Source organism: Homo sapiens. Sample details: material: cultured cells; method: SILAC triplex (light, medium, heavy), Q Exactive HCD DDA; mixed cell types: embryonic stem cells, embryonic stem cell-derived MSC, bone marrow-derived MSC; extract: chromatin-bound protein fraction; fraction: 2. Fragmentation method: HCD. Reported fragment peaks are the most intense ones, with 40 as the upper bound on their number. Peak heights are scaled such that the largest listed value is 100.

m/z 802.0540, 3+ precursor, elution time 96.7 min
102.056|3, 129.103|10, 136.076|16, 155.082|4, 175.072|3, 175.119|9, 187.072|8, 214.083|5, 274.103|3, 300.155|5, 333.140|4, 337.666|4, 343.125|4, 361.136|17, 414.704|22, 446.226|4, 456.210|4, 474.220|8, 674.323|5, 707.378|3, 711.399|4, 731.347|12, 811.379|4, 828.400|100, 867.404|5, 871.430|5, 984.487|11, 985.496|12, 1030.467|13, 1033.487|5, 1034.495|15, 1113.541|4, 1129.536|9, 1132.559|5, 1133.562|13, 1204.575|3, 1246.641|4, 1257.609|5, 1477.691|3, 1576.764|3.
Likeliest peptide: LKAENNSEVGASGYGVPGPTWDR (0.90)
PTMs: none | Chemical formula: C104H158N30O36 | Calculated mass: 2403.1455 Da | Error: -2.2 ppm | Intensity explained: 60% | Cleavages seen: 9 of 22 | From protein: ATP-dependent RNA helicase A (DHX9, Q08211) | Protein positions: 119-141 | Species: Homo sapiens | Measured neutral mass: 2403.140 Da | Residues the ladder does not order: L1-V9, G10-S12, P19-D22
Fragment matches:
* 175.119 = y1
* 674.323 = y5
* 337.666 = y5^2
* 731.347 = y6
* 828.400 = y7
* 414.704 = y7^2
* 984.487 = y9
* 1204.575 = y11
* 985.496 = b9
* 1257.609 = b13
* 1477.691 = b15
* 1576.764 = b16
* 811.379 = y7-17
* 1129.536 = y10-18
* 155.082 = PG internal
* 102.056 = imm. E
* 136.076 = imm. Y